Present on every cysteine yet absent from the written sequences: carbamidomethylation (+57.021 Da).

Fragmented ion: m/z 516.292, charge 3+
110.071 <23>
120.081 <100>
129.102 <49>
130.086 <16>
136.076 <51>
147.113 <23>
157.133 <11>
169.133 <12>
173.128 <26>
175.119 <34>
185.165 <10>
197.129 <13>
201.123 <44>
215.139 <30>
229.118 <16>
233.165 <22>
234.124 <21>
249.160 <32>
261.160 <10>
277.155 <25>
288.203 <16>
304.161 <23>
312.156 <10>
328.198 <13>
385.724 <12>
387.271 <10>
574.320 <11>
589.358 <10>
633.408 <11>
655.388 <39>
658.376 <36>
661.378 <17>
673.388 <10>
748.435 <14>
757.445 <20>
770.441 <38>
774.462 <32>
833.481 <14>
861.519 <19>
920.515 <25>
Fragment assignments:
ion	m/z
y1	175.119
y3	387.271
y5	633.408
y6	748.435
y7	861.519
imm F	120.081
Peptide matches:
- ASLNDGKLDFVIVR (0.90)
Elemental formula: C69H115N19O21
Monoisotopic mass: 1545.8515 Da
Cleavages seen: 5 of 13
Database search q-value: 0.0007

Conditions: The digest was prepared with trypsin. MS/MS on Orbitrap Exploris 480, fragmentation by HCD.